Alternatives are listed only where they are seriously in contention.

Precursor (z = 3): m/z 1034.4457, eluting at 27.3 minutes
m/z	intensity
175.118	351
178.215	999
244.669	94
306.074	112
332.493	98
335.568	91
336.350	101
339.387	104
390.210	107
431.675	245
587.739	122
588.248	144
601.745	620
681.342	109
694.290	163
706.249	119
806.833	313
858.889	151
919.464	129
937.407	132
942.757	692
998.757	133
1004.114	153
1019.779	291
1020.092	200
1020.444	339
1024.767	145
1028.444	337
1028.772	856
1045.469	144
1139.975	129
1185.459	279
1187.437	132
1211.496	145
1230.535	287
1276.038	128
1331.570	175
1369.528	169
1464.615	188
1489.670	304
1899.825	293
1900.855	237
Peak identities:
175.118	y1
390.210	y3
431.675	b6^2
601.745	b10^2
681.342	y5
706.249	b5
806.833	b14^2
942.757	y25^3
1028.444	prec-18^3
1028.772	prec-17^3
1045.469	y8
1185.459	b10-17
1230.535	y10
1369.528	b12-17
1489.670	y13
1899.825	y17
Candidates: {"C[Carbamidomethyl]DNC[Carbamidomethyl]RRPGGEPSPEGTTGQSYNQYSQR": "90%"}
Modified residues: carbamidomethylation on C1 and carbamidomethylation on C4; Molecular formula: C123H189N43O48S2; Theoretical neutral mass: 3100.3112 Da; Share of listed intensity explained: 52%; Backbone bonds with an ion: 10 of 26; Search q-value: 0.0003; Source protein: Fibronectin (FN1, G7N8U7); Residues: 2421-2447

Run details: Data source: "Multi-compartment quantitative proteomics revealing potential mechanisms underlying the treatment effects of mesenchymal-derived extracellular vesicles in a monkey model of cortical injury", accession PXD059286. Sample species: Macaca mulatta. The sample: material: depleted plasma; health: cortical injury of primary motor cortex; time: 14 days after injury (before second infusion). Proteolysis was carried out with trypsin. Spectra were acquired by HCD fragmentation; the instrument was Orbitrap Fusion Lumos.